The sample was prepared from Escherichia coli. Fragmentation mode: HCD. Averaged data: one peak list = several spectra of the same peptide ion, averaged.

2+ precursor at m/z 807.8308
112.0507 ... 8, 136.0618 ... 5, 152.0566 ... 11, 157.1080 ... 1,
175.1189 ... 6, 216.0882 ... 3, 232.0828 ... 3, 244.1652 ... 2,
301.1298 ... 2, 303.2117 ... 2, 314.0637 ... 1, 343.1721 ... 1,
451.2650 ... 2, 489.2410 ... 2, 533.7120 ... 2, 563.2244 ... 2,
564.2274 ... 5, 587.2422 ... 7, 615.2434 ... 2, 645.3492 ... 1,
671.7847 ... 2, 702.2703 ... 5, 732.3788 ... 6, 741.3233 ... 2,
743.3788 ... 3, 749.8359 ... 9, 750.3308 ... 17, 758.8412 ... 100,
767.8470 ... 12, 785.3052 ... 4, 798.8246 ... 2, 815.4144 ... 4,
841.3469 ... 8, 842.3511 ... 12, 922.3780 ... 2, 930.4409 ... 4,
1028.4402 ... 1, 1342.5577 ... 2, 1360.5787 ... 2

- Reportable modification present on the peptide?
  Yes, it carries phosphorylation on T7.

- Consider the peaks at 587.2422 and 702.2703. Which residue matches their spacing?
  The distance between the peaks is 115.0281, which fits the residue mass of aspartate (D), 115.0269.

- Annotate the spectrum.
  175.1189 = y1 +R, 451.2650 = y3 +YL, 645.3492 = y5 +GH, 732.3788 = y6 +S, 343.1721 = b3 +RGE, 587.2422 = b5 +ED, 702.2703 = b6 +D, 157.1080 = y1-18, 815.4144 = y7-98, 930.4409 = y8-98, 563.2244 = y9-18^2, 1360.5787 = y12-98, 785.3052 = b7-98, 533.7120 = b10-98^2, 615.2434 = b11-98^2, 1342.5577 = b12-98, 671.7847 = b12-98^2, 758.8412 = prec-98^2, 798.8246 = prec-18^2, 301.1298 = int HY

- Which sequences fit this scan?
  RGEEDDT[Phospho]SGHYLR (prob. 0.90); RGEEDDTS[Phospho]GHYLR (prob. 0.10)
The doubt is over which residue is modified.

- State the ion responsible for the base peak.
  Peak m/z 758.8412 -> prec-98^2: the whole peptide after loss of phosphoric acid.

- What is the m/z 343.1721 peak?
  m/z 343.1721 represents b3, namely the first 3 residues (RGE), charge 1+.

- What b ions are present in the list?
  b3, b5 and b6.

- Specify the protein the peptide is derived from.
  Molybdenum cofactor biosynthesis protein B (moaB, P0AEZ9), residues 22 to 34.